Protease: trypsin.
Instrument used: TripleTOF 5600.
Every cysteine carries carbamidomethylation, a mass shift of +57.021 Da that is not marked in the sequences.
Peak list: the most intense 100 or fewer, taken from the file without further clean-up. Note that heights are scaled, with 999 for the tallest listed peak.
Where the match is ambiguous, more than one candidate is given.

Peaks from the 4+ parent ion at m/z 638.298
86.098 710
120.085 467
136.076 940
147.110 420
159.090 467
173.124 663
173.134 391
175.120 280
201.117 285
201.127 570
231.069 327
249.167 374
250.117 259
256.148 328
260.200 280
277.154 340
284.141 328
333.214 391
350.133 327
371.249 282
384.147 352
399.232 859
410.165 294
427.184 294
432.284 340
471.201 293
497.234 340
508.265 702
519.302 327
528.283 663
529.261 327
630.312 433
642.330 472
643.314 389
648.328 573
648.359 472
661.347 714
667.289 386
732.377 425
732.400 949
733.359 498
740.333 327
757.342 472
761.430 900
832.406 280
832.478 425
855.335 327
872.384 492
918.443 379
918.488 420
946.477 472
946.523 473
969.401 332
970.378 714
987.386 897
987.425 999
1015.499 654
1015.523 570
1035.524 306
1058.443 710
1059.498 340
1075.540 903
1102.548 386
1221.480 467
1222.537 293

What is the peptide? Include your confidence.
RLEENDDDAYLNSPWADNTALK (prob. 99%)

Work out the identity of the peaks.
147.110,y1
260.200,y2
432.284,y4
661.347,y6
732.377,y7
1015.523,y9
508.265,y9++
1102.548,y10
399.232,b3
528.283,b4
642.330,b5
757.342,b6
872.384,b7
987.386,b8
1058.443,b9
1221.480,b10
740.333,b6-NH3
855.335,b7-NH3
969.401,b8-H2O
970.378,b8-NH3
277.154,internal YL
284.141,internal PW
350.133,internal DAY
86.098,imm(L/I)
136.076,imm(Y)
159.090,imm(W)

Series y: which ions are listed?
y1, y2, y4, y6, y7, y9 and y10.

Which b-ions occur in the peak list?
b3, b4, b5, b6, b7, b8, b9 and b10.

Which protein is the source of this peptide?
Cilia- and flagella-associated protein 298 (CFAP298, P57076), residues 255 to 276.